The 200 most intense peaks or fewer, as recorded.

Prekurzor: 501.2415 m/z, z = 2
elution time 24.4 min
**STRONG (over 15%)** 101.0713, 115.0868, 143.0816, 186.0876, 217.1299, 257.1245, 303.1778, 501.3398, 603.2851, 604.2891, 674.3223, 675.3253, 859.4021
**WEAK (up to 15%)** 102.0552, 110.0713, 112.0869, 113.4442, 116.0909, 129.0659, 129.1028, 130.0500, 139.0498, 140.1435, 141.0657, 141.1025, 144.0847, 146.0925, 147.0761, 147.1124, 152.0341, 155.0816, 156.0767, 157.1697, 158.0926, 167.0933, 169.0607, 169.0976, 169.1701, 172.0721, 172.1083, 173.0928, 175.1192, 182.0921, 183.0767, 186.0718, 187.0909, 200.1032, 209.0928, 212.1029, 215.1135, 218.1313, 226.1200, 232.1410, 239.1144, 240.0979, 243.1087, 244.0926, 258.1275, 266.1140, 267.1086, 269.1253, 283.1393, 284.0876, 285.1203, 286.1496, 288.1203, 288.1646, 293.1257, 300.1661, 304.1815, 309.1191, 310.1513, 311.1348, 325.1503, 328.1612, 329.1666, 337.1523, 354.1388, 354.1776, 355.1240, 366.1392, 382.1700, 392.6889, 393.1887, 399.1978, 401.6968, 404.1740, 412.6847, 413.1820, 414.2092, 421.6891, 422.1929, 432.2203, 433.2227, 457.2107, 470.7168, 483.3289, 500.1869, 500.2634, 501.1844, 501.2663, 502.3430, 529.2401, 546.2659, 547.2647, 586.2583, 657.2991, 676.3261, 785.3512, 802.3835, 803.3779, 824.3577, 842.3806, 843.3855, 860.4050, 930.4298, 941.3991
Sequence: AAGQAGNEAGR
Confidence: confident
Modified residues: none
Calculated monoisotopic mass: 1000.4686 Da
Intensity explained: 74%
Bond coverage: 9 of 10
Taxon: Homo sapiens
Neutral mass: 1000.468 Da
Cleavage: one end was not made by the enzyme
Order not fixed by the main ion series: none
Ions assigned:
* 175.12 = y1 +R
* 232.14 = y2 +G
* 303.18 = y3 +A
* 432.22 = y4 +E
* 546.27 = y5 +N
* 603.29 = y6 +G
* 674.32 = y7 +A
* 802.38 = y8 +Q
* 401.70 = y8²⁺
* 859.40 = y9 +G
* 143.08 = b2 +AA
* 200.10 = b3 +G
* 328.16 = b4 +Q
* 399.20 = b5 +A
* 158.09 = y1-NH3
* 215.11 = y2-NH3
* 286.15 = y3-NH3
* 414.21 = y4-H2O
* 529.24 = y5-NH3
* 586.26 = y6-NH3
* 657.30 = y7-NH3
* 785.35 = y8-NH3
* 392.69 = y8-H2O²⁺
* 842.38 = y9-NH3
* 421.69 = y9-NH3²⁺
* 457.21 = y10-NH3²⁺
* 182.09 = b3-H2O
* 310.15 = b4-H2O
* 311.13 = b4-NH3
* 382.17 = b5-NH3
* 115.09 = a2
* 172.11 = a3
* 300.17 = a4
* 129.07 = internal AG
* 172.07 = internal GN
* 186.09 = internal GQ
* 243.11 = internal AGN
* 244.09 = internal NE
* 257.12 = internal AGQ
* 101.07 = immonium Q
* 102.06 = immonium E
* 112.09 = immonium R-NH3
* 116.09 = a2 iso1
* 144.08 = b2 iso1
* 187.09 = internal GQ iso1
* 258.13 = internal AGQ iso1
* 304.18 = y3 iso1
* 329.17 = b4 iso1
* 393.19 = y8-H2O²⁺ iso1
* 422.19 = y9-NH3²⁺ iso1
* 433.22 = y4 iso1
* 547.26 = y5 iso1
* 604.29 = y6 iso1
* 675.33 = y7 iso1
* 676.33 = y7 iso2
* 843.39 = y9-NH3 iso1
* 860.41 = y9 iso1

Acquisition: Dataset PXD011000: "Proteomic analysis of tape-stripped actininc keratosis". The sample was prepared from Homo sapiens. Recorded for this sample: material: skin stratum corneum (tape strip); clinical group: normal skin. The digest was prepared with trypsin. Acquisition details: instrument Q Exactive, fragmentation HCD.